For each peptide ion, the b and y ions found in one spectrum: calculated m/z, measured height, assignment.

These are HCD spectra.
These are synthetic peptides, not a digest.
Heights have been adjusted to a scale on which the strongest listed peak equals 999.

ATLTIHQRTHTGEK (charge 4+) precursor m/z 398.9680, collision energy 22
1) 654.344 <325> y11²⁺
2) 603.821 <164> y10²⁺
3) 547.279 <171> y9²⁺
4) 507.943 <280> y13³⁺
5) 482.920 <16> b13³⁺
6) 478.749 <43> y8²⁺
7) 474.260 <999> y12³⁺
8) 436.565 <269> y11³⁺
9) 434.225 <20> y4
10) 414.720 <11> y7²⁺
11) 402.883 <51> y10³⁺
12) 365.188 <40> y9³⁺
13) 173.092 <97> b2
14) 147.113 <26> y1

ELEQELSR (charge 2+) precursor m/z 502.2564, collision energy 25
1) 874.463 <33> y7
2) 829.394 <2> b7
3) 761.379 <940> y6
4) 742.362 <11> b6
5) 632.336 <883> y5
6) 629.278 <27> b5
7) 504.278 <972> y4
8) 500.235 <23> b4
9) 437.735 <77> y7²⁺
10) 381.193 <184> y6²⁺
11) 375.235 <745> y3
12) 316.672 <173> y5²⁺
13) 262.151 <999> y2
14) 252.642 <2> y4²⁺
15) 243.134 <327> b2
16) 175.119 <163> y1

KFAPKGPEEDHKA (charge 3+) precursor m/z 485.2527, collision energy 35
1) 1107.543 <80> y10
2) 882.395 <298> y8
3) 825.374 <111> y7
4) 728.321 <109> y6
5) 663.328 <773> y12²⁺
6) 618.804 <508> b11²⁺
7) 599.278 <103> y5
8) 589.794 <677> y11²⁺
9) 572.355 <75> b5
10) 554.275 <999> y10²⁺
11) 550.275 <237> b10²⁺
12) 505.749 <154> y9²⁺
13) 470.236 <105> y4
14) 441.701 <150> y8²⁺
15) 413.190 <133> y7²⁺
16) 355.209 <521> y3
17) 347.208 <108> b3
18) 276.171 <70> b2
19) 218.150 <344> y2